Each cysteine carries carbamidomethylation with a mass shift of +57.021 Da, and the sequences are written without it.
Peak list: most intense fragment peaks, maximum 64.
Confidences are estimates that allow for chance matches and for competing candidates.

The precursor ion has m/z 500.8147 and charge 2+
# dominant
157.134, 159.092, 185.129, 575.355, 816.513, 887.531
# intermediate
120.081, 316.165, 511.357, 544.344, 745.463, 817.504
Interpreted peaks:
575.355  y5
745.463  y7
887.531  y9
185.129  b2
157.134  a2
316.165  internal PAF
120.081  immonium F
Suggested sequence: IAAGLPAFLK [0.90]
Modifications: none
Theoretical neutral mass: 999.6117 Da
Cleavages seen: 4 of 9
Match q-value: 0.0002
Taxon: Brucella abortus

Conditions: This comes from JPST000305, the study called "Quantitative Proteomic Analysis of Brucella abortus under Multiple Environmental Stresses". The sample analysed here came from Brucella abortus. Sample conditions: strain: 104-M; material: cells. Protease used: trypsin. Instrument used: Q Exactive.